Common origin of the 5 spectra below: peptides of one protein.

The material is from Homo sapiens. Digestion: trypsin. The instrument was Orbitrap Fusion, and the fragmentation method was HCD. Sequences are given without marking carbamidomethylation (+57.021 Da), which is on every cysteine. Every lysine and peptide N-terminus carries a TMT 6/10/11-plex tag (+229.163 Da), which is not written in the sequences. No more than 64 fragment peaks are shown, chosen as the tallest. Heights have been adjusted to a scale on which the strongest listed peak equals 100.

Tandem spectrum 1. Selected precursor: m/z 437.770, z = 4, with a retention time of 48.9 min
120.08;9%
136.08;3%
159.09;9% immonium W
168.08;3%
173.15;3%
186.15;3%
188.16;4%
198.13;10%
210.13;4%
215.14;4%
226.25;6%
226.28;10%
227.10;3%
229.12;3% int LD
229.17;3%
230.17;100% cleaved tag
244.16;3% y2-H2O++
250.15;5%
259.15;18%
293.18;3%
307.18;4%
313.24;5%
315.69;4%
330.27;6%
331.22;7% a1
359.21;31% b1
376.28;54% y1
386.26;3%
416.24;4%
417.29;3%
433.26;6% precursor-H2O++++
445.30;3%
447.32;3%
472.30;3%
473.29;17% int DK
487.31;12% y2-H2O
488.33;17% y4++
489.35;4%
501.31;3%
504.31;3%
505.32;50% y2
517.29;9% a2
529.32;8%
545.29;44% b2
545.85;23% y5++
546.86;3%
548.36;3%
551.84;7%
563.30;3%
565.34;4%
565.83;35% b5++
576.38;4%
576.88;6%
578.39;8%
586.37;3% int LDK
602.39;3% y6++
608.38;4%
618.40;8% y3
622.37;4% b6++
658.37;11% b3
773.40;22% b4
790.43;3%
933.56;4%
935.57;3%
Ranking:
#1 EWLDKIEK | very strong, 99%

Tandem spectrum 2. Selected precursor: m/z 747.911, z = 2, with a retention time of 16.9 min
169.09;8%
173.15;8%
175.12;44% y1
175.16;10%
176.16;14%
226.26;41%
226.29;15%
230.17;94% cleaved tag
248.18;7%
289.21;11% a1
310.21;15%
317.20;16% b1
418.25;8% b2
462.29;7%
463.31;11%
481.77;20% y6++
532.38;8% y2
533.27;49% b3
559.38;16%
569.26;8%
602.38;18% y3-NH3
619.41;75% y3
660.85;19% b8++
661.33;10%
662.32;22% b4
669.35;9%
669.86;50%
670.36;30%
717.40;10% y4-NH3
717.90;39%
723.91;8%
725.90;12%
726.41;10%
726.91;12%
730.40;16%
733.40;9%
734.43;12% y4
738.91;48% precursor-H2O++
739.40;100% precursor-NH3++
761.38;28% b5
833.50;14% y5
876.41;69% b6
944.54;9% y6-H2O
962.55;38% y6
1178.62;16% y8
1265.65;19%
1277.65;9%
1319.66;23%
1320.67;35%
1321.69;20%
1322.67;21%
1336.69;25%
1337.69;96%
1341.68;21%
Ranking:
#1 STDEVDSKR | very strong, 99%

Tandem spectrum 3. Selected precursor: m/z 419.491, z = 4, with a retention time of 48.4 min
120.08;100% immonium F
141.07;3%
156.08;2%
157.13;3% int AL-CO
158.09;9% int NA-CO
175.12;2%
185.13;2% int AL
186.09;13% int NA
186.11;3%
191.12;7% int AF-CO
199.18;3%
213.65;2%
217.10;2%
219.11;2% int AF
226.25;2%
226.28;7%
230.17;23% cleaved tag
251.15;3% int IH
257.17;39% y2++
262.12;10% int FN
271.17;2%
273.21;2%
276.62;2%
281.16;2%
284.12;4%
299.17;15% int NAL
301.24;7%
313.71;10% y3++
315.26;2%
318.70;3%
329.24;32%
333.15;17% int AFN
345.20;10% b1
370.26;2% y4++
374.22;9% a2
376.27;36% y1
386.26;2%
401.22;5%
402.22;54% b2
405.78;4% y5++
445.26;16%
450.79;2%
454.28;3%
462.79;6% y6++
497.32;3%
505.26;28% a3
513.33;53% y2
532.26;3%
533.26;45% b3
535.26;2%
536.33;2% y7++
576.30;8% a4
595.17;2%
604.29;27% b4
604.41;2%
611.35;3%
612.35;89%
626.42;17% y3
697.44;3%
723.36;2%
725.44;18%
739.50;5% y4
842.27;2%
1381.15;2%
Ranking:
#1 DGMAFNALIHK | very strong, 99%

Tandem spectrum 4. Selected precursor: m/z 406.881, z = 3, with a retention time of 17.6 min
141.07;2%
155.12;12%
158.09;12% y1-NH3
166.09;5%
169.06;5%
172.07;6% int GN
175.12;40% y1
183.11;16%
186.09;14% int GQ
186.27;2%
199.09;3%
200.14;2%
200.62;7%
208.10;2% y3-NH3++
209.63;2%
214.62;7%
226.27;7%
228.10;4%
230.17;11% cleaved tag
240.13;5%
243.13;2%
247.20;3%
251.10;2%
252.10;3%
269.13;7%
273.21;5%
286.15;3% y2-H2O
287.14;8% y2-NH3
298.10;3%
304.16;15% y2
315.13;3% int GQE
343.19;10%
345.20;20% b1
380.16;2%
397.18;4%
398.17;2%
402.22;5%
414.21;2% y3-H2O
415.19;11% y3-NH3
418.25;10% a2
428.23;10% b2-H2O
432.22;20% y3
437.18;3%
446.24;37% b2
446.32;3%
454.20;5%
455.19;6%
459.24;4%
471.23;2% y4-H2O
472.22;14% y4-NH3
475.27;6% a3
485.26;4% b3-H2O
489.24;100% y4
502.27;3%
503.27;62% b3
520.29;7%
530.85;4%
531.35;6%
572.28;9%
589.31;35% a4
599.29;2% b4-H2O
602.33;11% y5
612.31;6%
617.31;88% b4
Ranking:
#1 DTGNIGQER | very strong, 99%

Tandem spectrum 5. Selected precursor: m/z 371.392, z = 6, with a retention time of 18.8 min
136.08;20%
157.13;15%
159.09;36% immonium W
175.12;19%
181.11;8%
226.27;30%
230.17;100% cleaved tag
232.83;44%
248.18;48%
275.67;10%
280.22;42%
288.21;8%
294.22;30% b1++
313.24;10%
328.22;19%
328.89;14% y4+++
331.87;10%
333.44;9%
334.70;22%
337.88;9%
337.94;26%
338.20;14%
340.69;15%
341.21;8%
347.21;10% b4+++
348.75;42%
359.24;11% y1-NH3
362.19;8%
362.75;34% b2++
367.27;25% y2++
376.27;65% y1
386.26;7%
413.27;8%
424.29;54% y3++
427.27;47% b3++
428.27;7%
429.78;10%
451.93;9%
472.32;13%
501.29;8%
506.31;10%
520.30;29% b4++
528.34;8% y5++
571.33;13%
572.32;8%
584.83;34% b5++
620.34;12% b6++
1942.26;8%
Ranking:
#1 KHEWEAHNKK | very strong, 99%

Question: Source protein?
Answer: Spectrin beta chain, non-erythrocytic 1 (SPTBN1, Q01082).